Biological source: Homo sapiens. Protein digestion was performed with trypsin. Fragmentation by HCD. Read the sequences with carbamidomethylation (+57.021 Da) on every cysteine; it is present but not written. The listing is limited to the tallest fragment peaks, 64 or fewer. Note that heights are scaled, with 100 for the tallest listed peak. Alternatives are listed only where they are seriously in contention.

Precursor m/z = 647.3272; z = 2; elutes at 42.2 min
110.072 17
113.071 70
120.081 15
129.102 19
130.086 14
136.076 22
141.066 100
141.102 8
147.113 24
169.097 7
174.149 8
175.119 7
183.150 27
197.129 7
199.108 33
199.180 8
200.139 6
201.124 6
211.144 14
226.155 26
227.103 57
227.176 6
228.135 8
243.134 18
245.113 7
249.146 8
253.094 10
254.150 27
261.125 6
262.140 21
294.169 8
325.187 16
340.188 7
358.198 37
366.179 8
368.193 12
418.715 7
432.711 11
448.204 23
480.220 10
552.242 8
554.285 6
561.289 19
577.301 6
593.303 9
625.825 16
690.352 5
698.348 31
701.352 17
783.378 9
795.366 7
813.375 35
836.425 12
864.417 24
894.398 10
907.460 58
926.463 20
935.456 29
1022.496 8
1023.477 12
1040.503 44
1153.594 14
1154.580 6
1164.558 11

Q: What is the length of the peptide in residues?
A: Residues: 11.

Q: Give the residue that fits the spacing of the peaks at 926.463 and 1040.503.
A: The separation is 114.040, consistent with asparagine (N) at residue mass 114.043.

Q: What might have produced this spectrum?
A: [Carbamyl]-PLNIDHLGEDK 99%

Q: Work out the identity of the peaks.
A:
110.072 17 immonium H
113.071 70 a1
120.081 15 ?
129.102 19 y1-H2O
130.086 14 y1-NH3
136.076 22 ?
141.066 100 b1
141.102 8 ?
147.113 24 y1
169.097 7 ?
174.149 8 ?
175.119 7 ?
183.150 27 ?
197.129 7 ?
199.108 33 ?
199.180 8 ?
200.139 6 internal-LN-CO
201.124 6 ?
211.144 14 ?
226.155 26 a2
227.103 57 ?
227.176 6 ?
228.135 8 internal-LN
243.134 18 ?
245.113 7 y2-NH3
249.146 8 ?
253.094 10 internal-DH
254.150 27 b2
261.125 6 ?
262.140 21 y2
294.169 8 ?
325.187 16 ?
340.188 7 ?
358.198 37 ?
366.179 8 internal-IDH
368.193 12 b3
418.715 7 ?
432.711 11 ?
448.204 23 y4
480.220 10 internal-NIDH
552.242 8 ?
554.285 6 ?
561.289 19 y5
577.301 6 y10^2+
593.303 9 ?
625.825 16 ?
690.352 5 ?
698.348 31 y6
701.352 17 ?
783.378 9 ?
795.366 7 y7-H2O
813.375 35 y7
836.425 12 ?
864.417 24 ?
894.398 10 ?
907.460 58 ?
926.463 20 y8
935.456 29 ?
1022.496 8 y9-H2O
1023.477 12 y9-NH3
1040.503 44 y9
1153.594 14 y10
1154.580 6 ?
1164.558 11 ?